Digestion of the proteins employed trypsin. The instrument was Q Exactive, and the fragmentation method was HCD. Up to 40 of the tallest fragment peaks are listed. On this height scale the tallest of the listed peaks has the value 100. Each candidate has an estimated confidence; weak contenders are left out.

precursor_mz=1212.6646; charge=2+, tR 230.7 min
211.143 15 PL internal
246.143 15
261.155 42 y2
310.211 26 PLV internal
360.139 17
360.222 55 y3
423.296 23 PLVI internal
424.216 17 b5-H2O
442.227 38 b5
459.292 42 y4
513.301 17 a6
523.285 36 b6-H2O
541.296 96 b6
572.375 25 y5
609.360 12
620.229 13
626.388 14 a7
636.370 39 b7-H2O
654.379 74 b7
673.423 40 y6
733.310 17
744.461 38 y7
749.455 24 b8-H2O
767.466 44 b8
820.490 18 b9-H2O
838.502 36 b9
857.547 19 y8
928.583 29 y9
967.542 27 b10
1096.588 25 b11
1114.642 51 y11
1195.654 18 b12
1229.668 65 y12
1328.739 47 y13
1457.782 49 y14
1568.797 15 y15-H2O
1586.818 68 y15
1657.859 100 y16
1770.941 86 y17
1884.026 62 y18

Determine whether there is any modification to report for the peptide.
Negative.

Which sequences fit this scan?
SGSPLVILAEEVDGEALATLVVNK
P(correct): 99%

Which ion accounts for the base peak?
Peak at m/z 1657.859, assigned y16: the last 16 residues (AEEVDGEALATLVVNK), charge 1+.

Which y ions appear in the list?
y2, y3, y4, y5, y6, y7, y8, y9, y11, y12, y13, y14, y15, y16, y17 and y18.